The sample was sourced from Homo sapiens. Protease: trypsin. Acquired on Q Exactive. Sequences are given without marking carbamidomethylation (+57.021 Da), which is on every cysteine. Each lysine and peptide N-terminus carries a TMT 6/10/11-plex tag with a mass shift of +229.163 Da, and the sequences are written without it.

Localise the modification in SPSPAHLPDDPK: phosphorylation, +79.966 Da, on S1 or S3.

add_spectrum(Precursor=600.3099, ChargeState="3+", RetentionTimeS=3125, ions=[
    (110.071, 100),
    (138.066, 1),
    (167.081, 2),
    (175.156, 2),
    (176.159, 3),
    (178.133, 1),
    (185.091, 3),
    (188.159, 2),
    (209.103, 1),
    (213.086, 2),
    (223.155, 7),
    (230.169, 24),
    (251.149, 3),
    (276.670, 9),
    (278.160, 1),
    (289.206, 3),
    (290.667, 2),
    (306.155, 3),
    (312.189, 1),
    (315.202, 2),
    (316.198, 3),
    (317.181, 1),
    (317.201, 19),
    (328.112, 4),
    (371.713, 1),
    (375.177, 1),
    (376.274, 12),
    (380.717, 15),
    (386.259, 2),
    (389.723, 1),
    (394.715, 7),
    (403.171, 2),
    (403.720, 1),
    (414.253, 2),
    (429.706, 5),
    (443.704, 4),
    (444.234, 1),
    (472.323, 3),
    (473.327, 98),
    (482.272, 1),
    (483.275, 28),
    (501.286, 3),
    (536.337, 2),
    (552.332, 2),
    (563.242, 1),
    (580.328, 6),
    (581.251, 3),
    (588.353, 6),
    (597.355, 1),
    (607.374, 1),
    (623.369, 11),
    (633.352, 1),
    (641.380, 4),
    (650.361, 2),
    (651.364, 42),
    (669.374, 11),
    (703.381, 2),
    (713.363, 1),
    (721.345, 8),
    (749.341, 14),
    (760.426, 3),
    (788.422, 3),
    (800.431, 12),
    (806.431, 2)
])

SPS[+79.9663]PAHLPDDPK, modified at S3. The fragment evidence, b1 at 317.201 and b2 at 414.253, agrees with S3 but not with S1.

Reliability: 98%
Annotated peaks:
110.071  imm(H)
185.091  int. PD-CO
209.103  int. AH
213.086  int. PD
223.155  int. HL-CO
230.169  cleaved tag
251.149  int. HL
289.206  a1
306.155  int. PAH
317.201  b1
328.112  int. PDD
376.274  y1
386.259  a2
394.715  b6-H3PO4 2+
414.253  b2
443.704  b6 2+
473.327  y2
483.275  b3-H3PO4
563.242  b3-H2O
580.328  b4-H3PO4
581.251  b3
588.353  y3
651.364  b5-H3PO4
703.381  y4
721.345  a5
749.341  b5
788.422  b6-H3PO4
800.431  y5